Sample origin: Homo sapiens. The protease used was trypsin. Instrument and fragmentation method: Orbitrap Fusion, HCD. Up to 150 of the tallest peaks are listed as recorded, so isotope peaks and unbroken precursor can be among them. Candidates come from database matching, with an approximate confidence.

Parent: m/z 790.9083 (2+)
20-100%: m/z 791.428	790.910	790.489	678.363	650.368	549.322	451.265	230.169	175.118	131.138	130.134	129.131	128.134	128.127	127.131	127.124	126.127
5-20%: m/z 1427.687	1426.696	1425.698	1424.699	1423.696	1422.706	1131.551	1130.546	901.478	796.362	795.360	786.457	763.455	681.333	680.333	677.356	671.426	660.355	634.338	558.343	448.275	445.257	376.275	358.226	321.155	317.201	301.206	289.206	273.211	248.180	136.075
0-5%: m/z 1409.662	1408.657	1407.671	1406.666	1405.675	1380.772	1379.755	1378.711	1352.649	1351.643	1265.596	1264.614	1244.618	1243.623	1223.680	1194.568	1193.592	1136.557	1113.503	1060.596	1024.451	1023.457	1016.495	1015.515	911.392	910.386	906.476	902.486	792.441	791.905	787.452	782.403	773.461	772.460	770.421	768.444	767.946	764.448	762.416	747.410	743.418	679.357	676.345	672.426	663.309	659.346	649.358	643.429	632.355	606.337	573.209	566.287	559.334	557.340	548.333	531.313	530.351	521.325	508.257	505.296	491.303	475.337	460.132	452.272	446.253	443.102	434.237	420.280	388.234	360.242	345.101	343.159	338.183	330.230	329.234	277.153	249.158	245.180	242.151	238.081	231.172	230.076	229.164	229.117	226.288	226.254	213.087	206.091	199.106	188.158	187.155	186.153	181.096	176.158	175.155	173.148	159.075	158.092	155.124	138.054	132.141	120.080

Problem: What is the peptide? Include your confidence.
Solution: [TMT6plex]-SAGLIDDNDLYR [99%]

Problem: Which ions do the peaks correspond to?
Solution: 126.127 tag reporter, 127.124 tag reporter, 127.131 tag reporter, 128.127 tag reporter, 128.134 tag reporter, 129.131 tag reporter, 130.134 tag reporter, 131.138 tag reporter, 132.141 tag reporter+i, 136.075 imm Y, 158.092 y1-NH3, 175.118 y1, 230.169 cleaved tag, 231.172 cleaved tag+i, 242.151 internal-AGL, 289.206 a1, 317.201 b1, 321.155 y2-NH3, 338.183 y2, 343.159 internal-NDL, 345.101 internal-DDN, 360.242 a2, 388.234 b2, 434.237 y3-NH3, 445.257 b3, 451.265 y3, 452.272 y3+i, 460.132 internal-DDND, 530.351 a4, 558.343 b4, 566.287 y4, 643.429 a5, 663.309 y5-NH3, 671.426 b5, 672.426 b5+i, 680.333 y5, 681.333 y5+i, 768.444 b6-H2O, 786.457 b6, 790.910 precursor(2+), 795.360 y6, 796.362 y6+i, 901.478 b7, 902.486 b7+i, 910.386 y7, 911.392 y7+i, 1015.515 b8, 1130.546 b9, 1131.551 b9+i, 1136.557 y9, 1243.623 b10, 1244.618 b10+i, 1264.614 y11

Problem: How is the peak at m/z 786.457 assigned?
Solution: The ion b6 gives the peak at m/z 786.457; it corresponds to the first 6 residues (SAGLID), charge 1+.

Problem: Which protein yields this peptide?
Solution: Ubiquitin-conjugating enzyme E2 G1 (UBE2G1, P62253), residues 26 to 37.

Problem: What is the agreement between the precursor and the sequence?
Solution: theoretical_mz=790.9095; error=-1.5 ppm.

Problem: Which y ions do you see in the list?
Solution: y1, y2, y3, y4, y5, y6, y7, y9 and y11.